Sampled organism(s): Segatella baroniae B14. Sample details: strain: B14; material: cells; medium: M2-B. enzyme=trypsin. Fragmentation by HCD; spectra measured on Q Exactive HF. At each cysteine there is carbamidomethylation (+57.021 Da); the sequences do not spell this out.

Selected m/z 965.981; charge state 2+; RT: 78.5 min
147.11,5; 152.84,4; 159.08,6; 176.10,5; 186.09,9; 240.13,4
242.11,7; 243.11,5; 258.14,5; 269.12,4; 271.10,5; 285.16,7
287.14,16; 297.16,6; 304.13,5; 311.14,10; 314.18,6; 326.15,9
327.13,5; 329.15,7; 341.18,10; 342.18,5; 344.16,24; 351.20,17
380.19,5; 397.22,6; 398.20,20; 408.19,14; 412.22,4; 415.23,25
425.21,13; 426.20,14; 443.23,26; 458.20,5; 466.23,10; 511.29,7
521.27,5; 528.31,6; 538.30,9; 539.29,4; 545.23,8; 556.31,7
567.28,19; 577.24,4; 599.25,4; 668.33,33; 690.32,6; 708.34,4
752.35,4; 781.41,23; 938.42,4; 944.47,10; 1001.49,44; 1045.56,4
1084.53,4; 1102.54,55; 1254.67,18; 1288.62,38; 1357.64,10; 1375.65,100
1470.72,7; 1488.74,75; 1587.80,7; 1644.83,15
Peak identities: 147.11 y1 | 159.08 b2 | 186.09 internal GQ | 243.11 internal GQG | 269.12 b3-H2O | 285.16 internal QGV | 287.14 b3 | 326.15 b4-H2O | 327.13 b4-NH3 | 342.18 internal GQGV | 344.16 b4 | 351.20 y3 | 415.23 a5 | 425.21 b5-H2O | 426.20 b5-NH3 | 443.23 b5 | 466.23 y4 | 528.31 a6 | 538.30 b6-H2O | 539.29 b6-NH3 | 556.31 b6 | 567.28 y5 | 668.33 y6 | 781.41 y7 | 944.47 y8 | 1001.49 y9 | 1084.53 y10-H2O | 1102.54 y10 | 1288.62 y11 | 1357.64 y12-H2O | 1375.65 y12 | 1470.72 y13-H2O | 1488.74 y13 | 1587.80 y14 | 1644.83 y15
Assignment: TGQGVISWTGYLTTDGFK
Match confidence: confident
Molecular formula: C88H131N21O28 | Theoretical neutral mass: 1929.9472 Da | Share of listed intensity explained: 77% | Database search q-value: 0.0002 | Protein: Outer membrane protein (PBR_0330, D8DXY1) | Location: 212-229 | Taxon: Segatella baroniae | Measured neutral mass: 1929.947 Da